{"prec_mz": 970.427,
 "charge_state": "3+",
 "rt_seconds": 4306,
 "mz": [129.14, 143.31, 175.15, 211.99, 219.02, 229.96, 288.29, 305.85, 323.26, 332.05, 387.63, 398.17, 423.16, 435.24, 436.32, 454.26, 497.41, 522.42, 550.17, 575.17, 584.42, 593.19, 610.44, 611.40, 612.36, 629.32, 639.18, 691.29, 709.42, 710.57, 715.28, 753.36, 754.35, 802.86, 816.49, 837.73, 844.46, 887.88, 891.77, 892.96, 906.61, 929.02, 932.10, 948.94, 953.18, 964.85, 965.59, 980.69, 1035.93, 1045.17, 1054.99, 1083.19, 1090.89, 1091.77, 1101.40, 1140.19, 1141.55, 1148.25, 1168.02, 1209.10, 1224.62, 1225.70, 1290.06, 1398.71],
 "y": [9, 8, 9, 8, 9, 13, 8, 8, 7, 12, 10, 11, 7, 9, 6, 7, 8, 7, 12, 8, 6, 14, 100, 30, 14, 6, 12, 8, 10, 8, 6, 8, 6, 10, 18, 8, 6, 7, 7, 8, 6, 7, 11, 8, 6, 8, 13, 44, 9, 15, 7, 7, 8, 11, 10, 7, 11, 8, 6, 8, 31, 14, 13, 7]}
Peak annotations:
y1 +R	175.15
y3 +ME	435.24
y4 +D	550.17
y6^2+ +HS	387.63
y15^2+	932.10
y16^2+ +P	980.69
y18^2+ +LK	1101.40
y20^3+ +FV	816.49
y21^2+ +M	1290.06
b2 +SM	219.02
b3 +L	332.05
b5 +MF	610.44
b5^2+	305.85
b6 +V	709.42
y19-18^2+	1141.55
parent-18^3+	964.85
b5 isotope	611.40
Suggested sequence: SMLMFVLKPVENEDEDEEHSDMER - 90%
Chemical formula: C121H189N31O46S3
Share of listed intensity explained: 43%
Backbone bonds with an ion: 11 of 23
Organism: Methylorubrum extorquens
Precursor neutral mass: 2908.259 Da

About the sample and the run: The sample is from Methylorubrum extorquens PA1. Recorded for this sample: strain: PA1; material: bacterial cells. The sample was digested using trypsin. Fragmentation: HCD; instrument: Orbitrap Fusion. Expect fragment mass errors of up to 0.5 m/z.